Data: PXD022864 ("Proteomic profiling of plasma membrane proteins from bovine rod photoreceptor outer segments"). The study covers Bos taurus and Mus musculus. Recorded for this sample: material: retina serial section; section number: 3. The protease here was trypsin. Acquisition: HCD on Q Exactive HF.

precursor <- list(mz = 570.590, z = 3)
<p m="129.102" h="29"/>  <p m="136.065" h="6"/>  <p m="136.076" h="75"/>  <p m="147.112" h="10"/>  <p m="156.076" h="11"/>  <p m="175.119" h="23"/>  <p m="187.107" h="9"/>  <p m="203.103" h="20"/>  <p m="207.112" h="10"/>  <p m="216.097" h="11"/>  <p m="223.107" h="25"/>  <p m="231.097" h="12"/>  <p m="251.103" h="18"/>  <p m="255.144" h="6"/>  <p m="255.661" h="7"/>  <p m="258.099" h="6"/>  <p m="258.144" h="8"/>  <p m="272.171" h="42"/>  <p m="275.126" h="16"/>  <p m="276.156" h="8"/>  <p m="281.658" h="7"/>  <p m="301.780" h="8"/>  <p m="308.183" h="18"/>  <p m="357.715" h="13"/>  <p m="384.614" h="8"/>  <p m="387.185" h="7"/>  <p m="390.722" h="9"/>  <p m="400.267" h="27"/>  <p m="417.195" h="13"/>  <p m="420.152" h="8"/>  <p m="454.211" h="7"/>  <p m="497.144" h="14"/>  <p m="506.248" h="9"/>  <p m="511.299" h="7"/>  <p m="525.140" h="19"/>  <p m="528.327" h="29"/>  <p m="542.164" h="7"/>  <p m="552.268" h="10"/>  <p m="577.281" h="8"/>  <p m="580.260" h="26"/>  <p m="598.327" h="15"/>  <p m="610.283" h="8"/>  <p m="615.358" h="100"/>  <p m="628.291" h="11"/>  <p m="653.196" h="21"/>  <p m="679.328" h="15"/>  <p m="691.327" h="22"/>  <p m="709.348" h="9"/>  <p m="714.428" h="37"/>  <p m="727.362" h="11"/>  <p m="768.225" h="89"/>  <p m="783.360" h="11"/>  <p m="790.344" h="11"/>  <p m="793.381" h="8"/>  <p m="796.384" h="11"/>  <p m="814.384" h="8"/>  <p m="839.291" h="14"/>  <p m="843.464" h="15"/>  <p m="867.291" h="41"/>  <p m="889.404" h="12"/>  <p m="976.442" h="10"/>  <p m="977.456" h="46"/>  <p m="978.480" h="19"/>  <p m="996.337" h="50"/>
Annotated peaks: 175.119 (y1), 272.171 (y2), 400.267 (y3), 528.327 (y4), 615.358 (y5), 308.183 (y5++), 714.428 (y6), 357.715 (y6++), 843.464 (y7), 525.140 (b4), 653.196 (b5), 768.225 (b6), 384.614 (b6++), 867.291 (b7), 996.337 (b8), 255.144 (y2-NH3), 511.299 (y4-NH3), 598.327 (y5-NH3), 497.144 (a4), 187.107 (internal-VS), 216.097 (internal-SQ)
Possible identities:
1) C(pyrocam)EDHQDVEVSQKPR, 0.70